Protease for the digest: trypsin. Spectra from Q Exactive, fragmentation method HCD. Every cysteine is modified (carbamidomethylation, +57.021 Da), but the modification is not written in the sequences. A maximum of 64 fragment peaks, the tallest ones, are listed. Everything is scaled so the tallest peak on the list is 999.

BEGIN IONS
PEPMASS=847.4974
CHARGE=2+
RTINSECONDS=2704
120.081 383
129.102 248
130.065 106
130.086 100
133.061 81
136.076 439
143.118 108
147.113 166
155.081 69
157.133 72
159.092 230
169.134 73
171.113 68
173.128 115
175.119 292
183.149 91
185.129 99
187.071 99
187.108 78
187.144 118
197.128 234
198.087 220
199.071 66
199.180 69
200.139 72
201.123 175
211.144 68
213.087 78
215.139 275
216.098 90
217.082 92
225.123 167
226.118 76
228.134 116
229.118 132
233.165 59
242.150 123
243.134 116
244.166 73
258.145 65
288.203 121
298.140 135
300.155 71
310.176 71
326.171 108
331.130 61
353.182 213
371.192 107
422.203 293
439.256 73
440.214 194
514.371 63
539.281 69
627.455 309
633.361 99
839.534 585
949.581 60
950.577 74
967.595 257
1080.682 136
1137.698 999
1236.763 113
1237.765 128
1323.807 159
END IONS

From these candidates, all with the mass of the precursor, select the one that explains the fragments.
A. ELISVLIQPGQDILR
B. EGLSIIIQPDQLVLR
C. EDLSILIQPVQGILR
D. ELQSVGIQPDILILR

Chosen: D (ELQSVGIQPDILILR).

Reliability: near certain
Annotation: 175.119 -> y(1) | 288.203 -> y(2) | 514.371 -> y(4) | 627.455 -> y(5) | 839.534 -> y(7) | 967.595 -> y(8) | 1080.682 -> y(9) | 1137.698 -> y(10) | 1236.763 -> y(11) | 1323.807 -> y(12) | 243.134 -> b(2) | 371.192 -> b(3) | 949.581 -> y(8)-H2O | 225.123 -> b(2)-H2O | 353.182 -> b(3)-H2O | 440.214 -> b(4)-H2O | 539.281 -> b(5)-H2O | 215.139 -> a(2) | 143.118 -> int GI-CO | 171.113 -> int GI | 187.108 -> int SV | 198.087 -> int QS-H2O | 201.123 -> int DI-CO | 213.087 -> int PD | 216.098 -> int QS | 226.118 -> int QP | 229.118 -> int DI | 242.150 -> int LQ | 326.171 -> int PDI | 439.256 -> int PDIL | 1237.765 -> y(11) isotope